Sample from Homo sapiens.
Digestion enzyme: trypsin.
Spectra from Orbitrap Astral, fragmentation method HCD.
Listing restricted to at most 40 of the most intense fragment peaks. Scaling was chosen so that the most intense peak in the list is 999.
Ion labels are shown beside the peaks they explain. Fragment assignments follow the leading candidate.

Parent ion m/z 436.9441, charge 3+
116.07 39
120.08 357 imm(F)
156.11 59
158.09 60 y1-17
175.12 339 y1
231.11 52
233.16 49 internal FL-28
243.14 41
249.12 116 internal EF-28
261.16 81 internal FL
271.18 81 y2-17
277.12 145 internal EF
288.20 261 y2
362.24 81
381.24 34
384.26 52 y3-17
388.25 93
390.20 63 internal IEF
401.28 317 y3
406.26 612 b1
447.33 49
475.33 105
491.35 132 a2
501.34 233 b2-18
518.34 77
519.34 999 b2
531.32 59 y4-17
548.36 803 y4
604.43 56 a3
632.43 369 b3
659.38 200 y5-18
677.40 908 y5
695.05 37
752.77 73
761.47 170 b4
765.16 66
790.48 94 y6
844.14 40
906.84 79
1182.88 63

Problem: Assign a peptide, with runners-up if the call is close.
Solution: [TMTpro]-TLIEFLLR (confidence 0.99)

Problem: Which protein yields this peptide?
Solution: Cytosol aminopeptidase (LAP3, P28838), residues 506 to 513.

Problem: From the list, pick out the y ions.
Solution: y1, y2, y3, y4, y5 and y6.